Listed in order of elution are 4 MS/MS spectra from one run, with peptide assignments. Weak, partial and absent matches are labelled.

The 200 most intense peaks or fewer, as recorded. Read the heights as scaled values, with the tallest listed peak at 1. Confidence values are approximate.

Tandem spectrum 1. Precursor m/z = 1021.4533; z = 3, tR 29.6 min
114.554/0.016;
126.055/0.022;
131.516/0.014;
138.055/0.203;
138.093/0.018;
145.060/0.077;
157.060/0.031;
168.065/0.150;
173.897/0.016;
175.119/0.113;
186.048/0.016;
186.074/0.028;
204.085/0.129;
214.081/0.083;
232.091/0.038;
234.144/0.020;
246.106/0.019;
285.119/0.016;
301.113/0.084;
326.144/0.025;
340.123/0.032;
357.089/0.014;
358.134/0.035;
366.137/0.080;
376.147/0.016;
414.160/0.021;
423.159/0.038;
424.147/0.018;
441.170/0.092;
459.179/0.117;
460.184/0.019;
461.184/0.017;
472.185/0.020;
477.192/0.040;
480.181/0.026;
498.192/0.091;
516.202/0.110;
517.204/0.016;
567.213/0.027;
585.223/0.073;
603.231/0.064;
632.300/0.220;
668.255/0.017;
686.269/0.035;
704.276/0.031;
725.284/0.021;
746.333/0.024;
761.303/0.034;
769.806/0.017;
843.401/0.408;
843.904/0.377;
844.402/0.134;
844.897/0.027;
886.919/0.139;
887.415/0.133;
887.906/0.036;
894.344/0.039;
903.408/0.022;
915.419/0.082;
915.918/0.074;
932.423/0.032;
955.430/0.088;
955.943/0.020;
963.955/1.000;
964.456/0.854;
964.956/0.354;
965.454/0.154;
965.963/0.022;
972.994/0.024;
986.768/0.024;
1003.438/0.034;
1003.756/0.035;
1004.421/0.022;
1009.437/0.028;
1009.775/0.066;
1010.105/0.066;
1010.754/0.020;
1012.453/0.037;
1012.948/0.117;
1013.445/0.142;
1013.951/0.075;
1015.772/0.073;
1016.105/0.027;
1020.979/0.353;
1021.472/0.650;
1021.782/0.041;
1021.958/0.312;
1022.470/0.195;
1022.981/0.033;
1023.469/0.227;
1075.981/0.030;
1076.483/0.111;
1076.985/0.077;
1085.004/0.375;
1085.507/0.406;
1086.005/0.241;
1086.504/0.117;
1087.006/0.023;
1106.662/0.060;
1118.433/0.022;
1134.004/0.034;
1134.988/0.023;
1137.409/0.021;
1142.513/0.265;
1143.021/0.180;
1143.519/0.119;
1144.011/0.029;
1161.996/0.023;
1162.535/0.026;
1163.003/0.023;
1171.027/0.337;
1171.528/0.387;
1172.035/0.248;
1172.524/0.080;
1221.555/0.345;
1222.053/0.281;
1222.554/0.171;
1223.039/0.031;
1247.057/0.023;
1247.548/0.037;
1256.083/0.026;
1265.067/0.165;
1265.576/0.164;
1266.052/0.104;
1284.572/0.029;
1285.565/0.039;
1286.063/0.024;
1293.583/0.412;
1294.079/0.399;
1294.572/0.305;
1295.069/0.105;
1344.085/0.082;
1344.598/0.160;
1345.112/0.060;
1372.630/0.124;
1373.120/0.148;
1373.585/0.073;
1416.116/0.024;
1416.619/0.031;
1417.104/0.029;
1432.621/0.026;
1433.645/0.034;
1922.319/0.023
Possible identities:
* SGSSGTGSTGN(deam)QNPGSPRPGSTGTWNPGSSER [high]
Matched peaks:
* 963.955 = y19++
* 964.456 = y19++ isotope
* 1293.583 = y26++
* 843.401 = y16++
* 1085.507 = y21++ isotope
* 1294.079 = y26++ isotope
* 1171.528 = y23++ isotope
* 843.904 = y16++ isotope
* 1085.004 = y21++
* 964.956 = y19++ 2nd isotope
* 1221.555 = y24++
* 1171.027 = y23++
* 1294.572 = y26++ 2nd isotope
* 1222.053 = y24++ isotope
* 1142.513 = y22++
* 1172.035 = y23++ 2nd isotope
* 1086.005 = y21++ 2nd isotope
* 632.300 = y6
* 1143.021 = y22++ isotope
* 1222.554 = y24++ 2nd isotope
* 1265.067 = y25++
* 1265.576 = y25++ isotope
* 1344.598 = y27++ isotope
* 965.454 = y19++ 3rd isotope
* 886.919 = y17++
* 844.402 = y16++ 2nd isotope
* 887.415 = y17++ isotope
* 1372.630 = y28++
* 1143.519 = y22++ 2nd isotope
* 459.179 = b6-H2O
* 1086.504 = y21++ 3rd isotope
* 175.119 = y1
* 1076.483 = y21-NH3++
* 516.202 = b7-H2O
* 1295.069 = y26++ 3rd isotope
* 955.430 = y19-NH3++
* 301.113 = b4-H2O
* 214.081 = b3-H2O
* 1344.085 = y27++
* 915.419 = y18++
* 145.060 = b2
* 1076.985 = y21-NH3++ isotope
* 915.918 = y18++ isotope
* 1015.772 = precursor-NH3+++
* 603.231 = b8-H2O
* 477.192 = b6
* 894.344 = b11
* 232.091 = b3
* 1012.453 = y20-NH3++
* 358.134 = b5-H2O
* 761.303 = b10-H2O
* 1134.004 = y22-NH3++
* 932.423 = y8
* 1416.619 = y29++ isotope
* 704.276 = b9-H2O
* 1075.981 = y21-H2O++
* 1284.572 = b28-NH3++
* 1144.011 = y22++ 3rd isotope
* 1016.105 = precursor-NH3+++ isotope
* 844.897 = y16++ 3rd isotope
* 1432.621 = y14
* 1256.083 = y25-H2O++
* 1162.535 = y23-NH3++
* 1416.116 = y29++
* 746.333 = y7
* 1118.433 = b13-H2O
* 460.184 = b6-H2O isotope
* 246.106 = internal SGT
* 376.147 = b5
* 517.204 = b7-H2O isotope

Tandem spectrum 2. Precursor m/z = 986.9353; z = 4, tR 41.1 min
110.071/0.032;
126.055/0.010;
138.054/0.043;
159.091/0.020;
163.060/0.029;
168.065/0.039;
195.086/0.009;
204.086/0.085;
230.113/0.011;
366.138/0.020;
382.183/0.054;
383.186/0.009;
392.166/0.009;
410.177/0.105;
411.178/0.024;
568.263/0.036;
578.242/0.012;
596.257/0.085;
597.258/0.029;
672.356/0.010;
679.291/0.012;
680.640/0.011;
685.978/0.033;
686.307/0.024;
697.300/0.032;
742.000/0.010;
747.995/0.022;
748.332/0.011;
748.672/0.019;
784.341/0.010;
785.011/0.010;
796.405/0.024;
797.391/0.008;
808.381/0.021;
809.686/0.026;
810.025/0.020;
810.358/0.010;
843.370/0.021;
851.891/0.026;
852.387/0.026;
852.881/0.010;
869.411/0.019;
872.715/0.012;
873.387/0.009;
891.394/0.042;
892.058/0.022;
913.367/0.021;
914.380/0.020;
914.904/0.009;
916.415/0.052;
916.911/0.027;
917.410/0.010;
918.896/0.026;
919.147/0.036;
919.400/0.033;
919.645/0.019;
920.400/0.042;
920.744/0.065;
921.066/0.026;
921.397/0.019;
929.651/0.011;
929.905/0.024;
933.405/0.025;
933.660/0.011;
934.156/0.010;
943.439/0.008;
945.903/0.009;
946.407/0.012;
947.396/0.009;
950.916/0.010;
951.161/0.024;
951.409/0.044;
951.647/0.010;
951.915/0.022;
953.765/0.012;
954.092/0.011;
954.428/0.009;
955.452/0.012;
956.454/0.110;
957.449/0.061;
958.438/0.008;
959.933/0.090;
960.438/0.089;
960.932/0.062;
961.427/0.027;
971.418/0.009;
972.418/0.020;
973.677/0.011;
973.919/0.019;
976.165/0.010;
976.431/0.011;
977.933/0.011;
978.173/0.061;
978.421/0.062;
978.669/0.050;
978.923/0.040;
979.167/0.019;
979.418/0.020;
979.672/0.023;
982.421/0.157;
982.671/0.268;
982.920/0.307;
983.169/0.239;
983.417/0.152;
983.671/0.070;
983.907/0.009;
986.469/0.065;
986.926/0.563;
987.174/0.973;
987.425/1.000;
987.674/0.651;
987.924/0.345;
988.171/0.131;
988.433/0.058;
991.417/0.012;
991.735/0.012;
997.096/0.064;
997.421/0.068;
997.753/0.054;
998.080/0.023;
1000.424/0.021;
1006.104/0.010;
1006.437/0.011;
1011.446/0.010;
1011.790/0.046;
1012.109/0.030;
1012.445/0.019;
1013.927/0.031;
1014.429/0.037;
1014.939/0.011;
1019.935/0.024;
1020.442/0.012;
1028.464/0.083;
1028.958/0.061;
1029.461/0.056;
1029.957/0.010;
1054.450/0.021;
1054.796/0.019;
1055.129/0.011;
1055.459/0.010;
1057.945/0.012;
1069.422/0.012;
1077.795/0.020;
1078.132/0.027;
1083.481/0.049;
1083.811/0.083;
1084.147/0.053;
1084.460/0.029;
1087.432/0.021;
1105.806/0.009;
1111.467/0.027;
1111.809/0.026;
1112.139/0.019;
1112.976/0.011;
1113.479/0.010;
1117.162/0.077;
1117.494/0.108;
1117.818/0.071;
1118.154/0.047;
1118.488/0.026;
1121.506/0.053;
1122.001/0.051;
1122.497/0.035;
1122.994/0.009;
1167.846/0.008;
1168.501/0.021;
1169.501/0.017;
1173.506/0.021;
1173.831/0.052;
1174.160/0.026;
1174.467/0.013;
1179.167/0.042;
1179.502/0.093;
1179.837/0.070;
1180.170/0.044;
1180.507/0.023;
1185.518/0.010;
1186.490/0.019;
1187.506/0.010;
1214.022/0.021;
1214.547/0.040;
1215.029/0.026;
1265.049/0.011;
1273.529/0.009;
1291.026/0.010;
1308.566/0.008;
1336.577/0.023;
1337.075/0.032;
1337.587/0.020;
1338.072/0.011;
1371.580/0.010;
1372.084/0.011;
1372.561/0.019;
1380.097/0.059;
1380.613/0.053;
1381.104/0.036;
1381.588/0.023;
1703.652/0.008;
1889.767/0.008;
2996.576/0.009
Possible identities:
* GSAGHWTSESSVSGSTGQWHSESGSFRPDSPGSGNARPN [high]
Matched peaks:
* 987.425 = precursor++++ 2nd isotope
* 987.174 = precursor++++ isotope
* 987.674 = precursor++++ 3rd isotope
* 986.926 = precursor++++
* 982.920 = precursor-NH3++++ isotope
* 982.671 = precursor-NH3++++
* 983.169 = precursor-NH3++++ 2nd isotope
* 982.421 = precursor-H2O++++
* 983.417 = precursor-NH3++++ 3rd isotope
* 956.454 = y10
* 1117.494 = y33+++ isotope
* 410.177 = b5
* 1179.502 = y34+++ isotope
* 959.933 = y19++
* 960.438 = y19++ isotope
* 596.257 = b6
* 1083.811 = y32+++ isotope
* 1028.464 = y20++
* 1117.162 = y33+++
* 1179.837 = y34+++ 2nd isotope
* 997.421 = b29+++ isotope
* 997.096 = b29+++
* 960.932 = y19++ 2nd isotope
* 957.449 = y10 isotope
* 1028.958 = y20++ isotope
* 1380.097 = y27++
* 1029.461 = y20++ 2nd isotope
* 997.753 = b29+++ 2nd isotope
* 382.183 = a5
* 1084.147 = y32+++ 2nd isotope
* 1121.506 = y21++
* 916.415 = y18++
* 1122.001 = y21++ isotope
* 1083.481 = y32+++
* 1180.170 = y34+++ 3rd isotope
* 951.409 = y19-NH3++
* 920.400 = y27+++
* 891.394 = y26+++
* 1179.167 = y34+++
* 1014.429 = b20++ isotope
* 568.263 = y17+++
* 1122.497 = y21++ 2nd isotope
* 685.978 = y20+++
* 1337.075 = y26++ isotope
* 697.300 = b7
* 110.071 = Imm-H
* 1013.927 = b20++
* 597.258 = b6 isotope
* 916.911 = y18++ isotope
* 961.427 = y19++ 3rd isotope
* 809.686 = y23+++
* 851.891 = y17++
* 852.387 = y17++ isotope
* 411.178 = b5 isotope
* 1019.935 = y20-NH3++
* 686.307 = y20+++ isotope
* 1336.577 = y26++
* 998.080 = b29+++ 3rd isotope
* 951.915 = y19-NH3++ isotope
* 747.995 = y21+++
* 1087.432 = b11
* 843.370 = y24+++
* 1000.424 = b10
* 1214.022 = y23++
* 1054.450 = y31+++
* 808.381 = y16++
* 913.367 = b9
* 1168.501 = b12-H2O
* 1337.587 = y26++ 2nd isotope
* 159.091 = Imm-W
* 810.025 = y23+++ isotope
* 748.672 = y21+++ 2nd isotope
* 1186.490 = b12
* 869.411 = y9
* 1169.501 = b12-H2O isotope
* 679.291 = b7-H2O
* 578.242 = b6-H2O
* 1020.442 = y20-NH3++ isotope
* 1069.422 = b11-H2O
* 1014.939 = b20++ 2nd isotope
* 1372.084 = y27-NH3++ isotope
* 748.332 = y21+++ isotope
* 1112.976 = b22-H2O++
* 230.113 = y2
* 950.916 = y19-H2O++
* 852.881 = y17++ 2nd isotope
* 784.341 = b8
* 1029.957 = y20++ 3rd isotope
* 1113.479 = b22-H2O++ isotope
* 1371.580 = y27-NH3++
* 1011.446 = y30+++
* 810.358 = y23+++ 2nd isotope
* 1185.518 = y22++
* 917.410 = y18++ 2nd isotope
* 1273.529 = b13
* 383.186 = a5 isotope
* 195.086 = internal GH
* 1122.994 = y21++ 3rd isotope
* 392.166 = b5-H2O
* 1889.767 = b19

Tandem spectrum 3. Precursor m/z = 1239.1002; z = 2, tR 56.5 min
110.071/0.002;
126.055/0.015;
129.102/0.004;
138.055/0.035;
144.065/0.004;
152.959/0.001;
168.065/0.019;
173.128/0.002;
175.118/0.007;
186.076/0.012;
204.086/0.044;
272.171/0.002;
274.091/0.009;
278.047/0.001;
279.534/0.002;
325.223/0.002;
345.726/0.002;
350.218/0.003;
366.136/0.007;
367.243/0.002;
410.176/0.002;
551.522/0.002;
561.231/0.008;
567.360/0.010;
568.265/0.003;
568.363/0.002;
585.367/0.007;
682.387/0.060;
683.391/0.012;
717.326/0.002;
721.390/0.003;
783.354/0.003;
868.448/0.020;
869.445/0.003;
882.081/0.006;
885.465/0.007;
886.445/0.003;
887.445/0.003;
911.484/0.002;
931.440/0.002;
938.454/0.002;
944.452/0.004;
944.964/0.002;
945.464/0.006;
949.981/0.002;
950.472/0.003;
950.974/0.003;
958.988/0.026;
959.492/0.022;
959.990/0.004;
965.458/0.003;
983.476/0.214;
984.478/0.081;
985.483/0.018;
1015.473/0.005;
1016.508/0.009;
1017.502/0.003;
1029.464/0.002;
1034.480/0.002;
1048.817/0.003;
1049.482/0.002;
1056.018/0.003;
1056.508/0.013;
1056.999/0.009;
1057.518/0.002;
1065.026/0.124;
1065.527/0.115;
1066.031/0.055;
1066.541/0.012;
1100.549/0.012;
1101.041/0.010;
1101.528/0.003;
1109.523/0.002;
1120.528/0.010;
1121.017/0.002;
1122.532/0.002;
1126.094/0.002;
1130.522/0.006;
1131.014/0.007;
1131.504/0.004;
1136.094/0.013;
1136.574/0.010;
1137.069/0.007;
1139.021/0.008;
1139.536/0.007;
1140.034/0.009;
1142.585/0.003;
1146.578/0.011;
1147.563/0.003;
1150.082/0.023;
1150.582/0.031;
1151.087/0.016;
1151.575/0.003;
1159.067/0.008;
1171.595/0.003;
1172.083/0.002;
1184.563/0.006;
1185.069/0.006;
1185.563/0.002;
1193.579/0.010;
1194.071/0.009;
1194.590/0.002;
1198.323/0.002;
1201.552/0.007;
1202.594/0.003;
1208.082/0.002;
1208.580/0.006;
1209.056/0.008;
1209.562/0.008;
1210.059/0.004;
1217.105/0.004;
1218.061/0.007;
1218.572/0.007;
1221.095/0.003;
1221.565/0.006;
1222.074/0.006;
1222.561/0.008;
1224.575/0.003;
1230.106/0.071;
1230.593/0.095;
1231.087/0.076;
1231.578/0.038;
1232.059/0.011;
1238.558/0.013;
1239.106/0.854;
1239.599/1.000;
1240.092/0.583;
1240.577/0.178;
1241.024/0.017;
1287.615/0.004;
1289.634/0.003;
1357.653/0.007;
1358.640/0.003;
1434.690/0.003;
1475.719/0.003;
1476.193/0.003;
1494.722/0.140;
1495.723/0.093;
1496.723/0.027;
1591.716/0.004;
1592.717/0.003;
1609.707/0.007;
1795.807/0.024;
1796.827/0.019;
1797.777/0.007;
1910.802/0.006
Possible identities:
* SIPLRDGEDHGVWAGGLRPDAVC(cam) [high]
Matched peaks:
* 1239.599 = precursor++ isotope
* 1239.106 = precursor++
* 1240.092 = precursor++ 2nd isotope
* 983.476 = b9
* 1494.722 = y14
* 1065.026 = b20++
* 1065.527 = b20++ isotope
* 1495.723 = y14 isotope
* 984.478 = b9 isotope
* 1230.106 = precursor-H2O++
* 682.387 = b6
* 1066.031 = b20++ 2nd isotope
* 1150.582 = b22++ isotope
* 1496.723 = y14 2nd isotope
* 958.988 = b18++
* 1795.807 = y17
* 1150.082 = b22++
* 959.492 = b18++ isotope
* 868.448 = b8
* 985.483 = b9 2nd isotope
* 1151.087 = b22++ 2nd isotope
* 1056.508 = b20-NH3++
* 683.391 = b6 isotope
* 1100.549 = b21++
* 1066.541 = b20++ 3rd isotope
* 567.360 = b5
* 1101.041 = b21++ isotope
* 1120.528 = b10
* 561.231 = y5
* 1357.653 = y13
* 1130.522 = y21-NH3++
* 1184.563 = y11-NH3
* 944.452 = y9
* 959.990 = b18++ 2nd isotope
* 965.458 = b9-H2O
* 1056.018 = b20-H2O++
* 950.472 = b18-NH3++
* 869.445 = b8 isotope
* 950.974 = b18-NH3++ isotope
* 721.390 = b7-H2O
* 887.445 = y8
* 110.071 = Imm-H
* 1185.563 = y11-NH3 isotope
* 568.363 = b5 isotope
* 949.981 = b18-H2O++
* 367.243 = internal PLR
* 717.326 = y6
* 173.128 = a2

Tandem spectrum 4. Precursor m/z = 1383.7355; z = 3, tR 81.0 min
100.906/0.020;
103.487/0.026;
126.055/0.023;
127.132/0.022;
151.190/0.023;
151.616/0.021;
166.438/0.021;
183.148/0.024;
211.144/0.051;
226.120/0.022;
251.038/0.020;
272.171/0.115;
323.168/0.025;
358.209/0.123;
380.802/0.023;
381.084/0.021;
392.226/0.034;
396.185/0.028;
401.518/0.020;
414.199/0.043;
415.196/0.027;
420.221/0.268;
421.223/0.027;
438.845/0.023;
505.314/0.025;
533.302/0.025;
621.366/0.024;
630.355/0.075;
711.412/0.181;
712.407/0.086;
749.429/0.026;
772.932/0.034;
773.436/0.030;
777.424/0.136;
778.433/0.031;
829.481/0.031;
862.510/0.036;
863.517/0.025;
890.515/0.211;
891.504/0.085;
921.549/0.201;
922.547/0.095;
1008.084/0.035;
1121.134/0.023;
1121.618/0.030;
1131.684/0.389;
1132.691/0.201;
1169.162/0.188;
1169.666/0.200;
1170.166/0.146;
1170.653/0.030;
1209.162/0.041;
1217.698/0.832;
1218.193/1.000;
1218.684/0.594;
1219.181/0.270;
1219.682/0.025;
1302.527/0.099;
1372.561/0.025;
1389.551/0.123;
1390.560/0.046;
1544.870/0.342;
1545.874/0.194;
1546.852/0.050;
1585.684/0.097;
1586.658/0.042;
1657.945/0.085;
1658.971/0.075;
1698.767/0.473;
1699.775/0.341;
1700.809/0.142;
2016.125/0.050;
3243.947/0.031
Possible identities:
* FNGITNTSMSHESPVLPPPQPLFLPSTQPLPLPQTLPR [low]
Matched peaks:
* 1218.193 = y22++ isotope
* 1217.698 = y22++
* 1218.684 = y22++ 2nd isotope
* 1698.767 = b16-NH3
* 1131.684 = y10
* 1544.870 = y14
* 1699.775 = b16-NH3 isotope
* 1219.181 = y22++ 3rd isotope
* 420.221 = internal PPPQ
* 921.549 = y8
* 1132.691 = y10 isotope
* 1169.666 = y21++ isotope
* 1545.874 = y14 isotope
* 1169.162 = y21++
* 711.412 = y6
* 1170.166 = y21++ 2nd isotope
* 1389.551 = b13-NH3
* 358.209 = internal PLF
* 272.171 = y2
* 1302.527 = b12-NH3
* 1585.684 = b15-NH3
* 922.547 = y8 isotope
* 1657.945 = y15
* 630.355 = internal PPPQPL
* 211.144 = internal LP
* 1390.560 = b13-NH3 isotope
* 414.199 = internal PSTQ
* 1008.084 = y18++
* 772.932 = y14++
* 829.481 = y15++
* 773.436 = y14++ isotope
* 415.196 = b4-NH3
* 421.223 = internal PPPQ isotope
* 323.168 = internal PPQ
* 533.302 = internal PPQPL
* 183.148 = internal LP-CO
* 621.366 = y11-H2O++
* 226.120 = internal PQ

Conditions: The origin of the sample is Homo sapiens. Sample conditions: material: ejaculated spermatozoa. The fragments were produced by HCD.